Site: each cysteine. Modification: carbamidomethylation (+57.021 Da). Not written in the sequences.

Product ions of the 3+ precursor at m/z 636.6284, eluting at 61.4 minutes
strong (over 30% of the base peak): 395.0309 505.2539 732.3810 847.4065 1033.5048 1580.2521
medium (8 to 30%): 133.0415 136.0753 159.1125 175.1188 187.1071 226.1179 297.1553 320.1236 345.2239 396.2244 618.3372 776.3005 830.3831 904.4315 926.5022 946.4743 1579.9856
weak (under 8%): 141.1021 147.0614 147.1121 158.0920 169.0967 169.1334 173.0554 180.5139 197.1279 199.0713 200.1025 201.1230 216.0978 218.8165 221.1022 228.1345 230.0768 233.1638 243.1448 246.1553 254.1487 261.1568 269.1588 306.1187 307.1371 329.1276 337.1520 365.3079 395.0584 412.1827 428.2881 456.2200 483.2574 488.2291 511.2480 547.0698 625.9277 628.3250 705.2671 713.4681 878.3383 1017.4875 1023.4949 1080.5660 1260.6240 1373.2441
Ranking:
1. DGFCPAGAVSVDNICVAR (99%)
Chemical formula: C79H126N24O27S2 | Precursor error: -1.7 ppm | Share of listed intensity explained: 66% | Organism: Schistosoma mansoni | Residues the ladder does not order: D1-G2, C4-A6
Interpreted peaks:
133.0415	Imm-C(cam)
141.1021	int PA-CO
158.0920	y1-NH3
159.1125	int VS-CO
169.0967	int PA
173.0554	b2
175.1188	y1
187.1071	int VS
200.1025	int AGA
226.1179	int PAG
228.1345	int NI
230.0768	int DN
246.1553	y2
297.1553	int PAGA
320.1236	b3
329.1276	int CPA
345.2239	y3
396.2244	int PAGAV
483.2574	int PAGAVS
488.2291	y4-NH3
505.2539	y4
618.3372	y5
705.2671	b7
732.3810	y6
776.3005	b8
830.3831	y7-NH3
847.4065	y7
946.4743	y8
1033.5048	y9
1260.6240	y12

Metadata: Species of origin: Schistosoma mansoni. Conditions of this sample: material: esophageal fragment of adult worm; time: adult, 45 days after mouse infection. Proteins were digested with trypsin. Instrument: Q Exactive HF.